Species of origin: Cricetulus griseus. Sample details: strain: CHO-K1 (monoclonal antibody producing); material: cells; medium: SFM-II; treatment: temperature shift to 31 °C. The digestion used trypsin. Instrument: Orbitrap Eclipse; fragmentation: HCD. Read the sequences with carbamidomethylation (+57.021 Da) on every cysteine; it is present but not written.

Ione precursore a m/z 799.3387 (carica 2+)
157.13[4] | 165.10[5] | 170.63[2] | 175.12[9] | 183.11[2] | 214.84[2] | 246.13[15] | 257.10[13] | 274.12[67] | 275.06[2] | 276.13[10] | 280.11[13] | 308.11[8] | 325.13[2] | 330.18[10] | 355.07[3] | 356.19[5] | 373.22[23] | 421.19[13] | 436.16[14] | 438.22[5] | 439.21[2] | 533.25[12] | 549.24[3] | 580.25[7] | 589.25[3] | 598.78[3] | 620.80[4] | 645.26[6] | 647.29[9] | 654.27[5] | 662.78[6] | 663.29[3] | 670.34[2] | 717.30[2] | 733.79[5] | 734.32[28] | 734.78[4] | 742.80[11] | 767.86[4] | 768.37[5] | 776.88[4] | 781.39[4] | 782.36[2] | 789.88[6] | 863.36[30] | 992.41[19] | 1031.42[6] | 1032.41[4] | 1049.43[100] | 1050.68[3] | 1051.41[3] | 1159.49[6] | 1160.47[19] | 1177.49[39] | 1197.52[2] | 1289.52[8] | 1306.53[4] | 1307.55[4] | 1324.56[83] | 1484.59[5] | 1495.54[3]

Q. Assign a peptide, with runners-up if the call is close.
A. ICFQGEESNCPTR, 99%

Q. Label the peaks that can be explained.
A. y9 (1049.43); y11 (1324.56); b2 (274.12); y10 (1177.49); y7 (863.36); y6 (734.32); y3 (373.22); y8 (992.41); y10-NH3 (1160.47); a2 (246.13); int. CFQ (436.16); b3 (421.19); int. CF-CO (280.11); y4 (533.25); y12++ (742.80); int. FQ (276.13); y1 (175.12); y5 (647.29); int. CF (308.11); y10-H2O++ (580.25); y11++ (662.78); y9-H2O (1031.42); y12 (1484.59); y11-NH3++ (654.27); y12-H2O++ (733.79); y3-NH3 (356.19); y9-NH3 (1032.41); b4 (549.24); y10++ (589.25); b6-H2O (717.30)

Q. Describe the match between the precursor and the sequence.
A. The computed m/z is 799.3403; the error is therefore -2.0 ppm.

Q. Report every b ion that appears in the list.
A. b2, b3 and b4.

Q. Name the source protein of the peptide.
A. LOW QUALITY PROTEIN: zinc finger CCHC domain-containing protein 3 (LOC100765833, A0A9J7FK84), residues 248 to 260; it is shared, with other genes numbering 2.